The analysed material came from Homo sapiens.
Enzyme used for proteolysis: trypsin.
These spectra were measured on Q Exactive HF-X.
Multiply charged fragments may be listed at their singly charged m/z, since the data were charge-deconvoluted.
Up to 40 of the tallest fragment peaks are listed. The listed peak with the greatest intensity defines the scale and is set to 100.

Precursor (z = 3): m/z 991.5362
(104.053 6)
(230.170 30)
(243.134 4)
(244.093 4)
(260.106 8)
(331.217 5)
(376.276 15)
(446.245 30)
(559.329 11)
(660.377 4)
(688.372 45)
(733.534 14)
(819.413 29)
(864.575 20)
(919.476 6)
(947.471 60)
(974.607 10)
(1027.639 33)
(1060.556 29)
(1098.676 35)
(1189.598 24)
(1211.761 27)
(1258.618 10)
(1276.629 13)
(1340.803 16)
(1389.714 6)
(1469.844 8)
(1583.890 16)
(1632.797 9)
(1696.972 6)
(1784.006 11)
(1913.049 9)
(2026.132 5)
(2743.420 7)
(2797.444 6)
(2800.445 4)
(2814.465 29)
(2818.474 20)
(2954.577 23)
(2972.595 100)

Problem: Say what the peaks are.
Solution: 376.276: y1 +K[TMT6plex]; 733.534: y2 +K[TMT6plex]; 864.575: y3 +M; 1027.639: y4 +Y; 1098.676: y5 +A; 1211.761: y6 +L; 1340.803: y7 +E; 1469.844: y8 +E; 1583.890: y9 +N; 1696.972: y10 +L; 1784.006: y11 +S; 1913.049: y12 +E; 2026.132: y13 +I; 331.217: b1 +[TMT6plex]-T; 446.245: b2 +D; 559.329: b3 +L; 688.372: b4 +E; 819.413: b5 +M; 947.471: b6 +Q; 1060.556: b7 +I; 1189.598: b8 +E; 1276.629: b9 +S; 1389.714: b10 +L; 1632.797: b12 +NE; 1258.618: b9-H2O; 660.377: a4; 919.476: a6; 2972.595: p; 243.134: int(LE); 244.093: int(NE); 260.106: int(MQ); 104.053: M immonium; 230.170: whole tag

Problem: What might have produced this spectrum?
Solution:
  [TMT6plex]-TDLEMQIESLNEELAYMK[TMT6plex]K[TMT6plex] (confidence 99%)

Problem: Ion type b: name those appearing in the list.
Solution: b1, b2, b3, b4, b5, b6, b7, b8, b9, b10 and b12.

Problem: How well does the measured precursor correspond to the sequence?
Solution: Error +0.4 ppm vs. calculated m/z 991.5358.

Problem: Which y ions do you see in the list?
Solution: y1, y2, y3, y4, y5, y6, y7, y8, y9, y10, y11, y12 and y13.